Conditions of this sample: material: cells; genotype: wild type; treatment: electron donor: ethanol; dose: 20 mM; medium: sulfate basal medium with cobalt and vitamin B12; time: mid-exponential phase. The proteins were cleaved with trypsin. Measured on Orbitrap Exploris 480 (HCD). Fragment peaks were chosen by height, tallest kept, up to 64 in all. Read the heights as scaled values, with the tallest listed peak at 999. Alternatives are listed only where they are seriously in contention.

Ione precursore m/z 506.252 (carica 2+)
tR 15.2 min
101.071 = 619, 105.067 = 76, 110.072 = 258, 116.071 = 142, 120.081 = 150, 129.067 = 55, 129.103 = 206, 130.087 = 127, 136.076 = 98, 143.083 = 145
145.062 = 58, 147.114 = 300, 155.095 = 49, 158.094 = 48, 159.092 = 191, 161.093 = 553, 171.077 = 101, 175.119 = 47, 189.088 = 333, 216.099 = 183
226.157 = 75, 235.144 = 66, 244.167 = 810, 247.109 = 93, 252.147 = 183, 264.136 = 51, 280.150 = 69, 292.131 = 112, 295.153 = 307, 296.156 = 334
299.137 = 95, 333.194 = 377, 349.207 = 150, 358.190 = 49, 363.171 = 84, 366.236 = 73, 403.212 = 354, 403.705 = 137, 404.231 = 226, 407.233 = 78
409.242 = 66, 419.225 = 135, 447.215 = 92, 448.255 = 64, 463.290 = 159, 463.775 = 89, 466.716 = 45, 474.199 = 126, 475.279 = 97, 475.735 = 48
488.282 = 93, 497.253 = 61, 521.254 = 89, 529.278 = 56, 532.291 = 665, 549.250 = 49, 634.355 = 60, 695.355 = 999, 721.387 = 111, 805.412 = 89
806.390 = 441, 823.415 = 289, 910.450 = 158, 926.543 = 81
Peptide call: TSQYGAAWK - 0.99
Modifications: none
Molecular formula: C46H66N12O14
Monoisotopic mass: 1010.4821 Da
Matched intensity: 56%
Backbone bonds with an ion: 7 of 8
From protein: Outer membrane protein assembly factor BamD (C3Y92_10390, A0A4V0YQV4)
Protein positions: 183-191
Neutral mass: 1010.489 Da
Order not shown by the fragments: G5-A6
Fragment matches:
101.071 = 619 [imm Q], 105.067 = 76 [?], 110.072 = 258 [?], 116.071 = 142 [?], 120.081 = 150 [?], 129.067 = 55 [int GA], 129.103 = 206 [y1-H2O], 130.087 = 127 [y1-NH3], 136.076 = 98 [imm Y], 143.083 = 145 [int AA]
145.062 = 58 [?], 147.114 = 300 [y1], 155.095 = 49 [?], 158.094 = 48 [?], 159.092 = 191 [imm W], 161.093 = 553 [a2], 171.077 = 101 [b2-H2O], 175.119 = 47 [?], 189.088 = 333 [b2], 216.099 = 183 [int SQ]
226.157 = 75 [?], 235.144 = 66 [?], 244.167 = 810 [?], 247.109 = 93 [?], 252.147 = 183 [?], 264.136 = 51 [int QY-CO], 280.150 = 69 [?], 292.131 = 112 [int QY], 295.153 = 307 [?], 296.156 = 334 [?]
299.137 = 95 [b3-H2O], 333.194 = 377 [y2], 349.207 = 150 [?], 358.190 = 49 [?], 363.171 = 84 [int YGAA], 366.236 = 73 [?], 403.212 = 354 [?], 403.705 = 137 [?], 404.231 = 226 [y3], 407.233 = 78 [?]
409.242 = 66 [?], 419.225 = 135 [?], 447.215 = 92 [y8-NH3²⁺], 448.255 = 64 [?], 463.290 = 159 [?], 463.775 = 89 [?], 466.716 = 45 [?], 474.199 = 126 [?], 475.279 = 97 [?], 475.735 = 48 [?]
488.282 = 93 [?], 497.253 = 61 [?], 521.254 = 89 [?], 529.278 = 56 [?], 532.291 = 665 [y5], 549.250 = 49 [?], 634.355 = 60 [?], 695.355 = 999 [y6], 721.387 = 111 [?], 805.412 = 89 [?]
806.390 = 441 [y7-NH3], 823.415 = 289 [y7], 910.450 = 158 [y8], 926.543 = 81 [?]